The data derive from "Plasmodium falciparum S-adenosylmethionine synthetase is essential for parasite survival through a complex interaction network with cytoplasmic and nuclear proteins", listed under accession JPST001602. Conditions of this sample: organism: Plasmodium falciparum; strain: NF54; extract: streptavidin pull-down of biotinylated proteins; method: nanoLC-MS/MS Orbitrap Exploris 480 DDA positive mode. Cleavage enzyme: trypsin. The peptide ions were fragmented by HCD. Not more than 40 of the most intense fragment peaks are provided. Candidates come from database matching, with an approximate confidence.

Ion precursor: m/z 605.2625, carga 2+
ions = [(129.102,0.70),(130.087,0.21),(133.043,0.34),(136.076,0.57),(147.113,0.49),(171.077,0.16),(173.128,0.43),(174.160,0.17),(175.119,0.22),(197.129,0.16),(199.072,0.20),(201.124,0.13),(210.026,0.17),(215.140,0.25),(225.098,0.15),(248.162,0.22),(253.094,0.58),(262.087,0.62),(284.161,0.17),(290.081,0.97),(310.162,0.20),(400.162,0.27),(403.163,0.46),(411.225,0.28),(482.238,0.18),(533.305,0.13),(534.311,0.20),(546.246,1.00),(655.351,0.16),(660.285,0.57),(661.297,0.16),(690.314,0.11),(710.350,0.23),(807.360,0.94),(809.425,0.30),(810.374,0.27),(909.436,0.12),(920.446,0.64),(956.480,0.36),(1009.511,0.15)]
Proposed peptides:
- C[+57.0215]ELFNPC[+57.0215]GGR, probability 99%
Modified residues: carbamidomethylation on C1 and carbamidomethylation on C7
Elemental formula: C49H76N16O16S2
Explained intensity: 42%
Neutral mass: 1208.510 Da
What each peak is:
a1 133.043
y1 175.119
a2 262.087
b2 290.081
b3 403.163
y5 546.246
y6 660.285
y7 807.360
y8 920.446